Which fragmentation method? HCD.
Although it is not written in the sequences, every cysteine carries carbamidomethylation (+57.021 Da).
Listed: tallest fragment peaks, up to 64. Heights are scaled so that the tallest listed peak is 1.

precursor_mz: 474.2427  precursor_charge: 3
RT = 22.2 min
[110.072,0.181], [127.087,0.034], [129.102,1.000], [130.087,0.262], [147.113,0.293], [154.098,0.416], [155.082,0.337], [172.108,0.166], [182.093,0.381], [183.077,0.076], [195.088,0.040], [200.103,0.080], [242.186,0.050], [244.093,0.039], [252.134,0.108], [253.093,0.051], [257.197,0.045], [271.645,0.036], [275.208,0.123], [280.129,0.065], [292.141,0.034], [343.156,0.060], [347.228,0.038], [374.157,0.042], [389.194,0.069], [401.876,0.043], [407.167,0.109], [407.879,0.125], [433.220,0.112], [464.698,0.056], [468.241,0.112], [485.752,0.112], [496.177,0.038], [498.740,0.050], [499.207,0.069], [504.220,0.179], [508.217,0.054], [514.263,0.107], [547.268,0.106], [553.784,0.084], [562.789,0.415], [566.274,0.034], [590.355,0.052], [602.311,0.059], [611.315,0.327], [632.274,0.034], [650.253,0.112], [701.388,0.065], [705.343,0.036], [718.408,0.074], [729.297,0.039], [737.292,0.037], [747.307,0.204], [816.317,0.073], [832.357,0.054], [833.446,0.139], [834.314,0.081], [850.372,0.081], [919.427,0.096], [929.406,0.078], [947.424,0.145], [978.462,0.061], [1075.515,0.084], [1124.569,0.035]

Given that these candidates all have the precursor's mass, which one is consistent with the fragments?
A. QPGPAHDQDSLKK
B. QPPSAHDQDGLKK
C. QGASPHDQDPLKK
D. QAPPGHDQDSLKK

Chosen: D (QAPPGHDQDSLKK). Series b and y, matched ions: 6 for A, 2 for B, 2 for C and 10 for D.

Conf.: 99%
Peak annotations:
147.113 → y1
275.208 → y2
590.355 → y5
718.408 → y6
485.752 → y8 2+
514.263 → y9 2+
1124.569 → y10
562.789 → y10 2+
611.315 → y11 2+
407.879 → y11 3+
200.103 → b2
129.102 → y1-H2O
130.087 → y1-NH3
257.197 → y2-H2O
701.388 → y6-NH3
553.784 → y10-H2O 2+
602.311 → y11-H2O 2+
182.093 → b2-H2O
183.077 → b2-NH3
280.129 → b3-NH3
433.220 → b5-H2O
343.156 → b7-H2O 2+
464.698 → b9-H2O 2+
508.217 → b10-H2O 2+
172.108 → a2
468.241 → p-H2O 3+
127.087 → int. PG-CO
155.082 → int. PG
195.088 → int. GH
242.186 → int. LK
244.093 → int. DQ
252.134 → int. PPG
253.093 → int. HD
292.141 → int. PGH
389.194 → int. PPGH
407.167 → int. PGHD
496.177 → int. HDQD
504.220 → int. PPGHD
650.253 → int. PGHDQD
110.072 → immonium H